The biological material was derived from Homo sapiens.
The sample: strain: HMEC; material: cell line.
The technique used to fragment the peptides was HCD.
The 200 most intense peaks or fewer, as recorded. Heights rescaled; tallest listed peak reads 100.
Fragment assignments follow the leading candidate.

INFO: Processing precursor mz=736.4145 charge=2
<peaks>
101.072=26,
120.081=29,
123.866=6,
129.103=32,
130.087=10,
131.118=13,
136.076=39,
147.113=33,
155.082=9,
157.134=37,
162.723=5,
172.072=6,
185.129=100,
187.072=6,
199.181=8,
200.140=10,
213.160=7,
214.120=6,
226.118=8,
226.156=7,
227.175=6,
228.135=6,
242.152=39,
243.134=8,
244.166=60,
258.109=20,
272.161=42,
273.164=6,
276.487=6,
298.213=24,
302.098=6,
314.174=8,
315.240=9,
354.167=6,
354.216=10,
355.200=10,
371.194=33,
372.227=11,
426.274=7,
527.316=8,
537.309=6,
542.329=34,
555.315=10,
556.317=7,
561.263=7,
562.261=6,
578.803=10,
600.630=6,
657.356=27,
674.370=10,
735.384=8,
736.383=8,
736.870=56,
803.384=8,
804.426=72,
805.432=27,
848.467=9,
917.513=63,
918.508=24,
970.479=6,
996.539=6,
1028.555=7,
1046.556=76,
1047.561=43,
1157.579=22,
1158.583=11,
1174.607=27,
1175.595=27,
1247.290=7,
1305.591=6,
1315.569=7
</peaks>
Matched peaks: 147.113 (y1+ +K); 244.166 (y2+ +P); 372.227 (y3+ +Q); 542.329 (y5+ +GI); 657.356 (y6+ +D); 804.426 (y7+ +F); 917.513 (y8+ +I); 1046.556 (y9+ +E); 1174.607 (y10+ +Q); 185.129 (b2+ +LA); 298.213 (b3+ +L); 426.274 (b4+ +Q); 555.315 (b5+ +E); 129.103 (y1-H2O+); 130.087 (y1-NH3+); 226.156 (y2-H2O+); 354.216 (y3-H2O+); 355.200 (y3-NH3+); 1157.579 (y10-NH3+); 578.803 (y10-H2O++); 537.309 (b5-H2O+); 157.134 (a2+); 226.118 (int(QP)); 242.152 (int(LQ)); 243.134 (int(EI)); 258.109 (int(QE)); 371.194 (int(LQE)); 101.072 (immonium Q); 120.081 (immonium F); 556.317 (b5+ 13C); 805.432 (y7+ 13C); 1047.561 (y9+ 13C); 1158.583 (y10-NH3+ 13C)
Sequences that fit:
  LALQEIFDGIQPK - 99%
Formula: C68H110N16O20 | Error: +4.2 ppm | Matched intensity: 69% | Protein match: Exportin-2 (CSE1L, P55060) | Position in protein: 804-816 | Organism: Homo sapiens | Neutral mass: 1470.814 Da | Stretches of unproven order: L1-A2, G9-I10